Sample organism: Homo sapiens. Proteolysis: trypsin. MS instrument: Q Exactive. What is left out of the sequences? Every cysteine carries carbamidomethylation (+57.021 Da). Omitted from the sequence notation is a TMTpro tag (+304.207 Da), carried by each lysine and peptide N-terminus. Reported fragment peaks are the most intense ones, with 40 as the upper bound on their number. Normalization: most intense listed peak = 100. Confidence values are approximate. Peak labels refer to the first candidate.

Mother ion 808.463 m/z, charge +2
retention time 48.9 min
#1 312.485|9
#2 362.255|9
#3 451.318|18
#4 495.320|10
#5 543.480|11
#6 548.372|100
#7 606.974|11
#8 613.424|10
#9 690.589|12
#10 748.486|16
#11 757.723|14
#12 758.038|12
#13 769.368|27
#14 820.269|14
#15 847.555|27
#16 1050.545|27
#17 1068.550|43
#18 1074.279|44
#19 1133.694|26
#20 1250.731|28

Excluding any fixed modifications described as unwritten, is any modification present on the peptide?
No reportable modification.

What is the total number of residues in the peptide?
Residues: 9.

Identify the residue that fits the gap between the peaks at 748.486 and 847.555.
The observed gap, 99.069, agrees with the residue mass of valine (V), 99.068.

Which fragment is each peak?
- y1 +K, 451.318
- y2 +P, 548.372
- y4 +TV, 748.486
- y5 +V, 847.555
- b4, 769.368
- b7 +VTV, 1068.550
- b7-H2O, 1050.545

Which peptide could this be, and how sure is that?
GEYDVTVPK (confident, 99%)

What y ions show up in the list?
y1, y2, y4 and y5.

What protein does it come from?
Neuroblast differentiation-associated protein AHNAK (AHNAK, Q09666), residues 713 to 721.

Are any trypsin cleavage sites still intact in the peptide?
No.

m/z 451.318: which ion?
The peak at m/z 451.318 is y1: the last residue (K), charge 1+.